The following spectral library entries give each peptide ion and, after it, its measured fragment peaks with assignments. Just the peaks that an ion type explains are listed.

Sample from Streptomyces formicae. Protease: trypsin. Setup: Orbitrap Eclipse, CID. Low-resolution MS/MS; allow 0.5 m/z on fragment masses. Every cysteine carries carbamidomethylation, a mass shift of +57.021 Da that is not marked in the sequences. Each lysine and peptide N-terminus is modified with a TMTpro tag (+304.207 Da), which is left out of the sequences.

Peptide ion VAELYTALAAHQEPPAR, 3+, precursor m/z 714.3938
417.7	13	y7++
440.3	74	y4
441.3	13	y4 iso1
488.7	6	y9++
569.3	15	y5
580.8	5	y11++
583.3	21	b8++
604.4	13	b3
618.9	7	b9++
631.2	13	y12++
654.4	6	b10++
679.4	9	y6-H2O
697.4	37	y6
717.5	10	b4
786.9	21	b12++
834.4	35	y7
835.4	9	y7 iso1
851.5	100	b13++
880.6	7	b5
905.5	32	y8
906.5	11	y8 iso1
976.5	26	y9
977.5	10	y9 iso1
984.0	9	b16++
1052.6	12	b7
1089.5	9	y10
1165.6	9	b8
1236.7	8	b9
1307.7	14	b10
1308.7	6	b10 iso1
Chance of being right: 99%

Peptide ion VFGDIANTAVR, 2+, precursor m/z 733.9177
376.3	13	a1
404.3	52	b1
551.4	19	b2
631.3	9	y6
723.4	68	b4
724.9	21	parent-H2O++
744.5	90	y7
745.5	6	y7 iso1
836.5	10	b5
859.4	4	y8
907.5	13	b6
916.5	29	y9
917.4	4	y9 iso1
1063.6	100	y10
1064.6	13	y10 iso1
1122.6	3	b8
1193.6	8	b9
1292.7	23	b10
1293.8	6	b10 iso1
Chance of being right: 99%

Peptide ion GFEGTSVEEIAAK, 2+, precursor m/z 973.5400
451.3	53	y1
509.2	14	b2
522.4	52	y2
593.4	79	y3
638.3	35	b3
706.5	35	y4
796.4	25	b5
835.5	25	y5
865.4	15	b6-H2O
883.5	21	b6
946.5	13	y6-H2O
982.5	16	b7
1063.6	14	y7
1111.6	47	b8
1150.6	28	y8
1240.6	82	b9
1308.7	64	y10
1309.7	11	y10 iso1
1353.7	100	b10
1354.6	18	b10 iso1
1424.8	100	b11
1425.7	19	b11 iso1
1437.8	17	y11
1495.7	75	b12
1496.8	16	b12 iso1
1584.8	15	y12
Chance of being right: 99%

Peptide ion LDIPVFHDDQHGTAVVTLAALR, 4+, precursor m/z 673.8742
430.3	23	y4
533.3	98	b2
543.3	20	y5
594.2	44	b13+++
617.9	100	y17+++ or b14+++
644.4	59	y6
650.6	45	y18+++ or b15+++
721.1	79	y20+++
743.4	48	y7 or b4
778.8	8	b19+++
814.5	11	a5
842.6	29	y8
843.6	20	y8 iso1
913.6	13	y9
925.9	13	y17++ or b14++
975.5	11	y18++ or b15++
989.6	18	b6
Chance of being right: 99%

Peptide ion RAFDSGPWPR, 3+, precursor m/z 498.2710
175.1	3	y1
397.8	100	b4++
492.3	22	parent-H2O+++
515.4	5	b2-NH3
518.3	5	b7++
555.3	7	y4
611.3	26	b8++
660.0	9	b9++
699.4	50	y6
700.4	15	y6 iso1
814.3	3	y7
Chance of being right: 99%

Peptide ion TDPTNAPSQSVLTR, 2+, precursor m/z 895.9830
503.2	2	b2-H2O
521.3	46	b2
522.3	1	b2 iso1
833.4	6	b5
886.9	3	parent-H2O++
904.4	5	b6
958.5	5	y9
1072.6	3	y10
1252.6	1	y12-H2O
1253.7	3	y12-NH3
1270.7	100	y12
1271.6	17	y12 iso1
Chance of being right: 99%